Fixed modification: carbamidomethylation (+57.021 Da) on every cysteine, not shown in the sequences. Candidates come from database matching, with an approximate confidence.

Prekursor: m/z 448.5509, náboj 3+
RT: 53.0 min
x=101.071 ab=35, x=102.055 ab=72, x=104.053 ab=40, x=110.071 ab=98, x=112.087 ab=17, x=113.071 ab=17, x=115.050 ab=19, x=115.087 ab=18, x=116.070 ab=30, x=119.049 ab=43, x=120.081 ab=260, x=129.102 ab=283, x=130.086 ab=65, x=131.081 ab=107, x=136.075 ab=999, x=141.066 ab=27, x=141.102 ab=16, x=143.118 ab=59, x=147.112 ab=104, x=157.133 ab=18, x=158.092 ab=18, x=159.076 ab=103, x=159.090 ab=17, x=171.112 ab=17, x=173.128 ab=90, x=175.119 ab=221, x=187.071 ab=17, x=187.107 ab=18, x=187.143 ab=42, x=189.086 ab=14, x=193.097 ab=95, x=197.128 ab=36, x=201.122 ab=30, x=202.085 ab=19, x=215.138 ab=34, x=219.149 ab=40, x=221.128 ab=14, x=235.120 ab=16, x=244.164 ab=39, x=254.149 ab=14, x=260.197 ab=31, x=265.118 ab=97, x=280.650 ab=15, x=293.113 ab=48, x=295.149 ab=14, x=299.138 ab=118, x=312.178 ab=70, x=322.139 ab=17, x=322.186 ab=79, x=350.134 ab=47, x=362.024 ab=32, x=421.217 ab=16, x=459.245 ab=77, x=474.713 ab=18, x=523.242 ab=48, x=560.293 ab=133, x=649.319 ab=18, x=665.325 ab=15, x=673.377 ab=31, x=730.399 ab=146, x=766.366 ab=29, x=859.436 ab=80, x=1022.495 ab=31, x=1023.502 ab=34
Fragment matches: 175.119 y1 +R, 312.178 y2 +H, 459.245 y3 +F, 560.293 y4 +T, 280.650 y4(2+), 673.377 y5 +L, 730.399 y6 +G, 859.436 y7 +E, 1022.495 y8 +Y, 159.076 b2 +TG, 322.139 b3 +Y, 158.092 y1-17, 295.149 y2-17, 421.217 y7-18(2+), 141.066 b2-18, 131.081 a2, 143.118 int. GL-28, 171.112 int. GL, 187.071 int. EG, 187.143 int. LT-28, 197.128 int. LT-18, 215.138 int. LT, 265.118 int. YE-28, 293.113 int. YE, 350.134 int. YEG, 102.055 imm(E), 110.071 imm(H), 112.087 imm(R-17), 120.081 imm(F), 136.075 imm(Y), 1023.502 y8 iso1
Candidate sequences: {"TGYYEGLTFHR": "confident"}
Modifications: none
Formula: C62H86N16O18
Theoretical neutral mass: 1342.6306 Da
Mass error: +0.2 ppm
Explained intensity: 67%
Cleavages seen: 9 of 10
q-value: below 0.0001
From protein: Peptidyl-prolyl cis-trans isomerase (PANT1444_LOCUS16962, A0A6T7TC19)

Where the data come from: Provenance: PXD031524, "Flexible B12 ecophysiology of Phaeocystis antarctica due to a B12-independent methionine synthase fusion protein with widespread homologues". Sample source (organism): Phaeocystis antarctica. Tryptic digests of culture proteins; trap and C18 reverse-phase nano-LC (140 min gradient) on a Q Exactive Orbitrap, data-dependent top-10 MS2, label-free. The digest was prepared with trypsin. Which instrument? Q Exactive.